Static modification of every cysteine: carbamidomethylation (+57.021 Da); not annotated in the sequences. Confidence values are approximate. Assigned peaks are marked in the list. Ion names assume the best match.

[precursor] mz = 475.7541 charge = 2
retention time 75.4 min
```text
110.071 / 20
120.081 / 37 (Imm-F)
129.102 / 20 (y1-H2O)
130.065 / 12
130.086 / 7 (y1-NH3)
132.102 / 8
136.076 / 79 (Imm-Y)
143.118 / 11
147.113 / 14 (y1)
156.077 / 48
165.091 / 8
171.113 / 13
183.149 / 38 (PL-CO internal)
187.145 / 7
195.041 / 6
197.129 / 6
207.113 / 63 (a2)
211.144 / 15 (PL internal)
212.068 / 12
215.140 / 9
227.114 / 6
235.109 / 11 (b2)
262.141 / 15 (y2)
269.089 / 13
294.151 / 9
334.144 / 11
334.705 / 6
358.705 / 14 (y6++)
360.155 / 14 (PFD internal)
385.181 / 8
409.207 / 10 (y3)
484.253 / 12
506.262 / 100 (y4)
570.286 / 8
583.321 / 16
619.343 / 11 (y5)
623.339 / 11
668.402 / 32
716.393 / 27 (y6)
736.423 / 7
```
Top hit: AYPLPFDK (99%)
PTMs: none | Chemical formula: C47H67N9O12 | Mass error: +2.9 ppm | Share of listed intensity explained: 61% | Protein: D-serine dehydratase (zgc:162816, A0AB13A9S2) | Protein positions: 86-93 | Protein's organism: Danio rerio | Measured neutral mass: 949.494 Da | Residues whose order the peaks leave open: A1-Y2

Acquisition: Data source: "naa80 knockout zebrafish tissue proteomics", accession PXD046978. Origin (species): Danio rerio. Recorded for this sample: material: gut; genotype: wild type. Enzymatic digestion was performed using trypsin. Fragmentation by HCD; spectra measured on Orbitrap Exploris 480.